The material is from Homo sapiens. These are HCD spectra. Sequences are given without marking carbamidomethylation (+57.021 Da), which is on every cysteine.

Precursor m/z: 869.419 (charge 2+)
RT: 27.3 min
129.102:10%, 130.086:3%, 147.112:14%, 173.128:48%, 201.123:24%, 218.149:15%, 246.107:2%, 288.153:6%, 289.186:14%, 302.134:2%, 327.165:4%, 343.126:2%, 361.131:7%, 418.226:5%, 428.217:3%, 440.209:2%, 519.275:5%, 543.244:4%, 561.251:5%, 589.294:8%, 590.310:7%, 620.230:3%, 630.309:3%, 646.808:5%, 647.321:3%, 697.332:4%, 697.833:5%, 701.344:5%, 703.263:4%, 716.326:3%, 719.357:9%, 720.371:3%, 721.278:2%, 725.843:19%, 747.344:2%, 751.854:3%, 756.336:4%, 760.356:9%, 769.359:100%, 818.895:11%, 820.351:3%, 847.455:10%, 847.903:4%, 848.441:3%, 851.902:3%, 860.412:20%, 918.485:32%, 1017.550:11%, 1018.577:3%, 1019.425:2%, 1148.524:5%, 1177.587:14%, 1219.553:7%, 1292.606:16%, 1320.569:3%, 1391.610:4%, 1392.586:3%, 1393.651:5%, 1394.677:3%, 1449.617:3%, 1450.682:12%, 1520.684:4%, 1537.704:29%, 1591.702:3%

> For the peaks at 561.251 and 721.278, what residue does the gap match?
The spacing of 160.027 matches cysteine (C) with carbamidomethylation, whose residue mass is 160.031.

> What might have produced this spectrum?
TVSGTDCVAKEATEAAK, probability 0.99

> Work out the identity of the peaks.
147.112 -> y1, 218.149 -> y2, 289.186 -> y3, 418.226 -> y4, 519.275 -> y5, 590.310 -> y6, 719.357 -> y7, 847.455 -> y8, 918.485 -> y9, 1017.550 -> y10, 1177.587 -> y11, 589.294 -> y11++, 1292.606 -> y12, 646.808 -> y12++, 1393.651 -> y13, 697.332 -> y13++, 1450.682 -> y14, 725.843 -> y14++, 1537.704 -> y15, 769.359 -> y15++, 818.895 -> y16++, 201.123 -> b2, 288.153 -> b3, 561.251 -> b6, 721.278 -> b7, 820.351 -> b8, 1148.524 -> b11, 1219.553 -> b12, 1520.684 -> b15, 1591.702 -> b16, 129.102 -> y1-H2O, 130.086 -> y1-NH3, 701.344 -> y7-H2O, 760.356 -> y15-H2O++, 327.165 -> b4-H2O, 428.217 -> b5-H2O, 543.244 -> b6-H2O, 703.263 -> b7-H2O, 716.326 -> b14-H2O++, 751.854 -> b15-H2O++, 173.128 -> a2, 860.412 -> parent-H2O++, 246.107 -> internal-SGT, 302.134 -> internal-EAT, 361.131 -> internal-SGTD, 697.833 -> y13++ M+1